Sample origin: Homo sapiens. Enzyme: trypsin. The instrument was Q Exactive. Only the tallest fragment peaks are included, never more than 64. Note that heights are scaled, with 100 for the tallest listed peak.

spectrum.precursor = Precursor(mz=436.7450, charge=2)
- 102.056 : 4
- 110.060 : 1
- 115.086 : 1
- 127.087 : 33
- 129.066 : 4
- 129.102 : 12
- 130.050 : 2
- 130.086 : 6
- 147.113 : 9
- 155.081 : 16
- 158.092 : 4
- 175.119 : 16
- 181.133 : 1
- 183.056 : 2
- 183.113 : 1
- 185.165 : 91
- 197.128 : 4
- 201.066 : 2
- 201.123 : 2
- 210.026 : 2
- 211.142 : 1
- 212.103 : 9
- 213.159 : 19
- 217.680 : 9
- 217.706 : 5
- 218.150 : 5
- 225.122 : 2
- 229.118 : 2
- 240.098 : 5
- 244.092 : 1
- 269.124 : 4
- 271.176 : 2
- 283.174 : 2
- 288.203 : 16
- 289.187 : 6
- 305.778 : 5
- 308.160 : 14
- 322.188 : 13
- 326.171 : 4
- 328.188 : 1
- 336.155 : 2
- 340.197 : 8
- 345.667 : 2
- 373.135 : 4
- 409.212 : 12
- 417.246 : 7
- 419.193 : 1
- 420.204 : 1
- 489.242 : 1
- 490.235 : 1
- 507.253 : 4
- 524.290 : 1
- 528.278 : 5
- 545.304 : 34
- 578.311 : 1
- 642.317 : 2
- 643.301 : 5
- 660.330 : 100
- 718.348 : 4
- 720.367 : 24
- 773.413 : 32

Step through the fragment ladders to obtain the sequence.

The precursor, m/z 436.7450 with charge state 2+, has neutral mass 871.475 Da.

y series, read from the C-terminus, starting from water plus a proton (19.018):
y1 175.119: +156.101 = R
y2 288.203: +113.084 = L/I
y3 417.246: +129.043 = E
y4 545.304: +128.058 = Q
y5 660.330: +115.026 = tentatively D
y6 773.413: +113.083 = L/I
The gap from the last y ion to the whole peptide (MH+) is 99.07, which corresponds to V

From the N-terminus, the b series, with one proton (1.007) as its origin:
b2 213.159: +212.152 = tentatively L/I + V, order unknown
b3 328.188: +115.029 = tentatively D

What the steps support is VL(115.029 Da)QELR; they leave the rest open. Any L could be I.

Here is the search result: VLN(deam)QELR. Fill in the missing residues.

115.029 = N(deam) (calculated 115.027)
Total: 871.476 Da calculated, 871.475 Da from the precursor.

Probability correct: 0.99
Interpreted peaks: y1 (175.119) | y2 (288.203) | y3 (417.246) | y4 (545.304) | y5 (660.330) | y6 (773.413) | b2 (213.159) | b3 (328.188) | y1-NH3 (158.092) | y2-NH3 (271.176) | y4-NH3 (528.278) | y5-H2O (642.317) | y5-NH3 (643.301) | a2 (185.165) | internal LN(deam)-CO (201.123) | internal LN(deam) (229.118) | internal N(deam)Q (244.092) | internal N(deam)QE (373.135) | immonium E (102.056)